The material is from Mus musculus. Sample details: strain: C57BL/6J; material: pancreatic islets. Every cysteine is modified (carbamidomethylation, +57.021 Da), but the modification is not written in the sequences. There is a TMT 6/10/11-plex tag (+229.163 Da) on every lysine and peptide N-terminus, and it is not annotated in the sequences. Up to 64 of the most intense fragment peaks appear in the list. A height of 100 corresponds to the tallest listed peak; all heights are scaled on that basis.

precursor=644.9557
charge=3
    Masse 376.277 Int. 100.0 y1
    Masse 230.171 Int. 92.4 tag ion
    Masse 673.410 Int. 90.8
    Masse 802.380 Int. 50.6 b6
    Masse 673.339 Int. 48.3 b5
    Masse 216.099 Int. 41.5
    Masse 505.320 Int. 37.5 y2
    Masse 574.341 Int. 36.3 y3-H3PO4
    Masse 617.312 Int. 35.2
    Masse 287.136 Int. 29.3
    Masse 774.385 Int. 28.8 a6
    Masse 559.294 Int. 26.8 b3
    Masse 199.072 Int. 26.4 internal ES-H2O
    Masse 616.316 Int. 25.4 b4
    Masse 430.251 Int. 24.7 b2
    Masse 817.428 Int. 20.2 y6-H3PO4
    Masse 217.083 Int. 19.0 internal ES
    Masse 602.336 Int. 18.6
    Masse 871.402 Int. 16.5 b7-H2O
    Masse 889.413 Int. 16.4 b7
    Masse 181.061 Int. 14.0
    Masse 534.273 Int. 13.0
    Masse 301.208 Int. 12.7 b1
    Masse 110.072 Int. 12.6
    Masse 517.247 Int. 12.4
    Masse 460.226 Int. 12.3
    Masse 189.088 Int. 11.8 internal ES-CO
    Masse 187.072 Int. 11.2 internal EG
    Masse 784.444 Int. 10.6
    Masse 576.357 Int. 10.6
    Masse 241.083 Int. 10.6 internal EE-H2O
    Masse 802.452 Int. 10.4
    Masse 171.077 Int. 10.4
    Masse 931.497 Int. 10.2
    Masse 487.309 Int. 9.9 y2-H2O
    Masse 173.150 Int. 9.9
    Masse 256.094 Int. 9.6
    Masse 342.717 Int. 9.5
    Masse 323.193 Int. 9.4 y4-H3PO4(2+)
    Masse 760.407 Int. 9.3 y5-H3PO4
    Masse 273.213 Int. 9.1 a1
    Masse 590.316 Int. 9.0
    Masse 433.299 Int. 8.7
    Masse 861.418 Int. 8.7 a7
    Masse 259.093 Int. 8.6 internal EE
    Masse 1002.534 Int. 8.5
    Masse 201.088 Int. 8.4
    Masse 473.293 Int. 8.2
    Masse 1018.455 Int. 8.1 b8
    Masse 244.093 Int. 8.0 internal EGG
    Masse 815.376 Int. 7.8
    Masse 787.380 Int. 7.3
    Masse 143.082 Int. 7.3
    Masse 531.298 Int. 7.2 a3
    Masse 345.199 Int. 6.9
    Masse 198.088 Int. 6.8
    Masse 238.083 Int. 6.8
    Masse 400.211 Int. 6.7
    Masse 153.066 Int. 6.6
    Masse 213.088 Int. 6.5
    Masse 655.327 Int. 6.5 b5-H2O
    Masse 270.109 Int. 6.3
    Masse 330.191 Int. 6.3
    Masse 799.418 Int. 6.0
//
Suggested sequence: AEEGGESEGDAS(+79.97)EK (firm)
Modifications: phosphorylation on S12; Calculated mass: 1931.8403 Da; Protein match: 17S U2 SnRNP complex component HTATSF1 (Htatsf1, Q8BGC0); Protein positions: 435-448; Precursor neutral mass: 1931.845 Da; Residues whose order the peaks leave open: G9-S12